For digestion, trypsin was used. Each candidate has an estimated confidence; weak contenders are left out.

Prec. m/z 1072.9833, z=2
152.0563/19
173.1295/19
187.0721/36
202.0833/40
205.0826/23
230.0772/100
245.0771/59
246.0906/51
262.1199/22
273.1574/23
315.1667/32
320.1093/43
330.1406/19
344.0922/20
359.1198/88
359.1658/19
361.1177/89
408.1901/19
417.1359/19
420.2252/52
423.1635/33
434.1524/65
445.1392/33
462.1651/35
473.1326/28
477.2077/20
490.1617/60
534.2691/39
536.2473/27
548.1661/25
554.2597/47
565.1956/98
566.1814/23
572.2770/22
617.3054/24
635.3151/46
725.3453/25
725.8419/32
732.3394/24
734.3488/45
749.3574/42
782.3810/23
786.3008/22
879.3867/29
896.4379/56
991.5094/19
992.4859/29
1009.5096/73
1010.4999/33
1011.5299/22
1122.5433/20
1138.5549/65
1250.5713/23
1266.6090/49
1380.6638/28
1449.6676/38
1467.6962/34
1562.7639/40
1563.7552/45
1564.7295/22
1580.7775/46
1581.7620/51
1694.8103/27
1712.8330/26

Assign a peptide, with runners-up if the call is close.
SGKFNTNFLEQNSIMNDEG [almost certain, 99%]

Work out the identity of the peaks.
int(ND) at 230.0772, y5 at 565.1956, int(MND) at 361.1177, int(NDE) at 359.1198, b9 at 1009.5096, b10 at 1138.5549, y4 at 434.1524, int(MNDE) at 490.1617, int(DE) at 245.0771, b8 at 896.4379, b4 at 420.2252, int(MN) at 246.0906, b11 at 1266.6090, b6 at 635.3151, b14 at 1580.7775, b13++ at 734.3488, b14-NH3 at 1563.7552, y3 at 320.1093, b7 at 749.3574, int(NS) at 202.0833, b14-H2O at 1562.7639, b5 at 534.2691, b13-H2O at 1449.6676, y2-H2O at 187.0721, b13 at 1467.6962, b13-NH3++ at 725.8419, int(NSI) at 315.1667, b9-NH3 at 992.4859, b12 at 1380.6638, b15-NH3 at 1694.8103, b13-H2O++ at 725.3453, y5-NH3 at 548.1661, b6-H2O at 617.3054, b7-NH3 at 732.3394, y2 at 205.0826, b3 at 273.1574, b14-NH3++ at 782.3810, int(FN) at 262.1199, int(FNTN) at 477.2077, b9-H2O at 991.5094, int(NTN) at 330.1406

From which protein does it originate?
Biotin carboxylase (TMSFP482_14500, A0A5S9I4R7), residues 433 to 451 (shared; other genes: 5).